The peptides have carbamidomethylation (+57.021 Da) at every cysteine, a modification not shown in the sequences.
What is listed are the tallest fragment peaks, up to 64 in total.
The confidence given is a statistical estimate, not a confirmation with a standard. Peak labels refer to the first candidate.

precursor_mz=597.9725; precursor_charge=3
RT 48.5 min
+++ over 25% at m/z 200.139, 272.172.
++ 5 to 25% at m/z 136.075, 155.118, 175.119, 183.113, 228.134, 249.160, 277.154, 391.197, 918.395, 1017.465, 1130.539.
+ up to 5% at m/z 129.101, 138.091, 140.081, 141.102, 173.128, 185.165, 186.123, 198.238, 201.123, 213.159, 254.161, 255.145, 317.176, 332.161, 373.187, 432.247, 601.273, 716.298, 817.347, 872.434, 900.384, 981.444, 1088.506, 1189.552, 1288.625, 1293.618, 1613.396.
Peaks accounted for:
| m/z | ion |
|---|---|
| 175.12 | y1 +R |
| 272.17 | y2 +P |
| 872.43 | y7 |
| 1088.51 | y9 +TD |
| 1189.55 | y10 +T |
| 1288.63 | y11 +V |
| 228.13 | b2 +NL |
| 391.20 | b3 +Y |
| 254.16 | y2-H2O |
| 255.15 | y2-NH3 |
| 373.19 | b3-H2O |
| 200.14 | a2 |
| 173.13 | int(VT-CO) |
| 183.11 | int(VT-H2O) |
| 185.17 | int(LV-CO) |
| 201.12 | int(VT) |
| 213.16 | int(LV) |
| 249.16 | int(LY-CO) |
| 277.15 | int(LY) |
| 136.08 | immonium Y |
Best match: NLYLVTTDNGWKDPR
Conf.: 0.99
Close rivals: -
Mods: none
Share of listed intensity explained: 78%
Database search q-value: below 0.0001
Neutral mass: 1790.896 Da
Order taken from the database: N1-L2, T7-D8, N9-D13

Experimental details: Source species: Schistosoma mansoni. Proteins were subjected to digestion with trypsin.